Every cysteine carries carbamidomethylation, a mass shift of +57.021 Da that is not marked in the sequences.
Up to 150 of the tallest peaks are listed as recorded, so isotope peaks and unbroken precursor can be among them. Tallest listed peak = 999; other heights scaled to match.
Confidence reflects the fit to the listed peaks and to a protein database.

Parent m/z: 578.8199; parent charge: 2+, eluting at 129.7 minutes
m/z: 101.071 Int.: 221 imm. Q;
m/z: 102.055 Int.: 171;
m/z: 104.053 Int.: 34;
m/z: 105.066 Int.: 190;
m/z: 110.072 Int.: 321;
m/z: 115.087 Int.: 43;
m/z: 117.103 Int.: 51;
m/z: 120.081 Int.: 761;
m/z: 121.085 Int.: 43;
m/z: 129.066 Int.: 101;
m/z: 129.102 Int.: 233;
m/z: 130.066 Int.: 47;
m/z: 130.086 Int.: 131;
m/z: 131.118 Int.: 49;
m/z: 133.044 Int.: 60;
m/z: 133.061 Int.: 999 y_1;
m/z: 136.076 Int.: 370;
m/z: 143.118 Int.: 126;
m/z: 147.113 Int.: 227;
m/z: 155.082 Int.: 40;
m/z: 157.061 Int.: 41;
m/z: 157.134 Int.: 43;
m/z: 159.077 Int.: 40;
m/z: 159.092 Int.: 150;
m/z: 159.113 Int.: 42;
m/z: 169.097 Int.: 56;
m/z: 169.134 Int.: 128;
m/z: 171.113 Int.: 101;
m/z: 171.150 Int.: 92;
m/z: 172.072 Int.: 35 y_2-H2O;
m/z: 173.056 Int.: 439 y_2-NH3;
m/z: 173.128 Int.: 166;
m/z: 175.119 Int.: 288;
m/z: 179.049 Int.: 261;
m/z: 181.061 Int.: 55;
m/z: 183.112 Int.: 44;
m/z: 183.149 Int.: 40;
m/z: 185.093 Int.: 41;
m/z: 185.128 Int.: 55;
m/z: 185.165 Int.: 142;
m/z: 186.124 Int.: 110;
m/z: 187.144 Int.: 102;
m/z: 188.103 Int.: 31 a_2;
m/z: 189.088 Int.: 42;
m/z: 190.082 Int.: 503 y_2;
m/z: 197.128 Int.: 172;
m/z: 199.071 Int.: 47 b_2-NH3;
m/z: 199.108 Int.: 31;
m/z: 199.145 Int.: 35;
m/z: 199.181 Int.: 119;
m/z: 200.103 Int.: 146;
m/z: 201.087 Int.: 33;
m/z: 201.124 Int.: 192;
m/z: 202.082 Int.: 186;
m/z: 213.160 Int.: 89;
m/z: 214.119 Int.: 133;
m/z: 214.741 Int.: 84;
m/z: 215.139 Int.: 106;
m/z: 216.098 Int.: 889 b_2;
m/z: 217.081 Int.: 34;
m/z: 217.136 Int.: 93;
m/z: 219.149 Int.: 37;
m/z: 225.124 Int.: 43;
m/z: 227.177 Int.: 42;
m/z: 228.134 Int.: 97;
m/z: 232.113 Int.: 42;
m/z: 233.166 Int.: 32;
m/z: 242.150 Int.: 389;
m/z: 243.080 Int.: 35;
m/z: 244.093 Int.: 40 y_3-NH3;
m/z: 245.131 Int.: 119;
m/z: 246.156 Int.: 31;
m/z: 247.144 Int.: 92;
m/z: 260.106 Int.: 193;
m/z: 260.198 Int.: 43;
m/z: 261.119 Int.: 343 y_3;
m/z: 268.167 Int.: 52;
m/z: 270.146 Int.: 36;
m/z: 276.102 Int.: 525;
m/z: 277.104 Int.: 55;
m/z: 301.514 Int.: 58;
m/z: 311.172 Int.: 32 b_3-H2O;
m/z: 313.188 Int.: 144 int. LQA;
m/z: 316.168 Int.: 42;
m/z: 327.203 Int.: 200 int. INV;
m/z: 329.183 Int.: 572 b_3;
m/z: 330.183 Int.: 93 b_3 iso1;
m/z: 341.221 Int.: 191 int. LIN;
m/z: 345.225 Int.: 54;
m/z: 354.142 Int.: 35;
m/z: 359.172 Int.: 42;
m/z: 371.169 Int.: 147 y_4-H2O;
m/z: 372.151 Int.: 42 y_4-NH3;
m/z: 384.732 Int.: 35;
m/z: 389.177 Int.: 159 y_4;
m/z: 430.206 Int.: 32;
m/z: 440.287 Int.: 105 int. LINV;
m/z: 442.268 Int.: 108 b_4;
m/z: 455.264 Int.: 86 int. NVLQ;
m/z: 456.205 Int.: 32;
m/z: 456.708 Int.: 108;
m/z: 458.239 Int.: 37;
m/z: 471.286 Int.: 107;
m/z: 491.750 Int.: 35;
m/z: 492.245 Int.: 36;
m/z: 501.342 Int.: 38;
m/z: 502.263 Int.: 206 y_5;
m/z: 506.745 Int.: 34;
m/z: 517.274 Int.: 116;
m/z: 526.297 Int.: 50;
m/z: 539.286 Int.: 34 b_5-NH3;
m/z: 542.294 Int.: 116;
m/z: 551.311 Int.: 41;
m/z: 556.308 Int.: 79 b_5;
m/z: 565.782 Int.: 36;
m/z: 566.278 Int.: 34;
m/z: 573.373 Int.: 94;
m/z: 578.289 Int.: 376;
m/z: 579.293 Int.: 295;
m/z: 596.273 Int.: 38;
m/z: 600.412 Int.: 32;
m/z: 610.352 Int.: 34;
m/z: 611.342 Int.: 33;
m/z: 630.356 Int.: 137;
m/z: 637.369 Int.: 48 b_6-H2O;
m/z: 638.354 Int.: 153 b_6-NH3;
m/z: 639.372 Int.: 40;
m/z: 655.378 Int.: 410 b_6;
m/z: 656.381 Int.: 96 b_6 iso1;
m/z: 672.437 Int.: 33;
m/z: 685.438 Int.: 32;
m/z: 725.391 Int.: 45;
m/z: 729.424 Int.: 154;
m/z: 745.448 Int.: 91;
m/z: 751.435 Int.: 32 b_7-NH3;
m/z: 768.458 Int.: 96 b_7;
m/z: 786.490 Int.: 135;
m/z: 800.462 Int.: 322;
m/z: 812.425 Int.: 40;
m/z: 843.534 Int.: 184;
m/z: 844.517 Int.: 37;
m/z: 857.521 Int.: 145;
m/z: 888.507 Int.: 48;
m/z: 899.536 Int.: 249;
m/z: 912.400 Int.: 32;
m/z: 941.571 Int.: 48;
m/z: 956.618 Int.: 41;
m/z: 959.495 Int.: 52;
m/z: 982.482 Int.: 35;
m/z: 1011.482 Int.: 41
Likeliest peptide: SQLINVLQAGN 0.99
PTMs: none
Formula: C49H85N15O17
Calculated mass: 1155.6248 Da
Matched intensity: 35%
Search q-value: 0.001
Source protein: MYB binding protein 1a (MYBBP1A, A0A8V1AI99)
Location: 767-777
Species: Gallus gallus
Observed mass: 1155.625 Da
Peptide ends: one end was not made by the enzyme

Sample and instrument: Experimental condition: organism: Gallus gallus; fraction: high-pH fraction 7. Protein cleavage by trypsin. For these measurements the instrument was Q Exactive and fragmentation was done by HCD.